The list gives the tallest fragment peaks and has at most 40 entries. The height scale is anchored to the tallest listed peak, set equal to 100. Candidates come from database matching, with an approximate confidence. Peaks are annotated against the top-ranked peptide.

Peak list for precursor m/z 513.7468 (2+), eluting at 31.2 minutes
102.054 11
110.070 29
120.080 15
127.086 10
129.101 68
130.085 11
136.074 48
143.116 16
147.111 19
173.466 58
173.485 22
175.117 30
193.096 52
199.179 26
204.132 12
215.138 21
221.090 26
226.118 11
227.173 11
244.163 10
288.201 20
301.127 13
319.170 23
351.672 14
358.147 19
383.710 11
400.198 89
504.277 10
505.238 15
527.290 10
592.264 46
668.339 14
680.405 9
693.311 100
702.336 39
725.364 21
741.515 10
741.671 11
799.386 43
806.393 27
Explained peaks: [(175.117, "y1"), (319.170, "y3"), (592.264, "y6"), (693.311, "y7"), (806.393, "y8"), (221.090, "b2"), (193.096, "a2"), (136.074, "immonium Y")]
Call: GYITSADGSR
Confidence: very high, 99%
Modified residues: none
Calculated monoisotopic mass: 1025.4778 Da
Error: +1.2 ppm
Explained intensity: 33%
Cleavages seen: 5 of 9
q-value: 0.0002
From protein: Fibrillin-2-like protein (ROHU_007003, A0A498MW06)
Species: Labeo rohita
Order not fixed by the main ion series: G1-Y2, S5-D7, G8-S9

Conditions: Sample species: Labeo rohita. The digesting enzyme was trypsin. The mass spectrometer used was Orbitrap Fusion, with HCD as the fragmentation method.